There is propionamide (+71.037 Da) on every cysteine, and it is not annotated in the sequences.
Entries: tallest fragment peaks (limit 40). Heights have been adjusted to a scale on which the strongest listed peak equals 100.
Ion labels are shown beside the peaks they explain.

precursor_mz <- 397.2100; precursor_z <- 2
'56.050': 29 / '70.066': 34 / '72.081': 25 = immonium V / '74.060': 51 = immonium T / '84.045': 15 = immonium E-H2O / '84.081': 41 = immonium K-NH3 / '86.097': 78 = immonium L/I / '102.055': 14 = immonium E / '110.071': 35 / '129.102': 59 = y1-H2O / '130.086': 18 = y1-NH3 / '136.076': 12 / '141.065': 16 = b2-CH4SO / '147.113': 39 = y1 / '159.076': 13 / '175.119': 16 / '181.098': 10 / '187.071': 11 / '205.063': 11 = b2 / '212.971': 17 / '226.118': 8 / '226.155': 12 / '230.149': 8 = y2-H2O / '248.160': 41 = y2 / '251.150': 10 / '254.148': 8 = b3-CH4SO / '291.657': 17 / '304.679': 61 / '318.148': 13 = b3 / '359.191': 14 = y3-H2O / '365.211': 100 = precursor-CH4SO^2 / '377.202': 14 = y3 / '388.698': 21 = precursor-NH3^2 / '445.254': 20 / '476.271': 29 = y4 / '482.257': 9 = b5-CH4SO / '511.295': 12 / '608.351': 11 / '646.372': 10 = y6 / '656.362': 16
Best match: M(ox)GLVETK
Confidence in the match: very high, 99%
Modified residues: oxidation on M1 | Formula: C33H60N8O12S | Theoretical neutral mass: 792.4051 Da | Precursor error: +0.4 ppm | Explained intensity: 65% | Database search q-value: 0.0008

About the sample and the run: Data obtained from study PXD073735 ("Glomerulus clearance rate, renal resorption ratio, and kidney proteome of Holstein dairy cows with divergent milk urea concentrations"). Source organism: Bos taurus. Sample details: strain: German Holstein; material: kidney cortex and medulla; medium: total mixed ration, 15% crude protein. enzyme=trypsin. MS used: Q Exactive HF.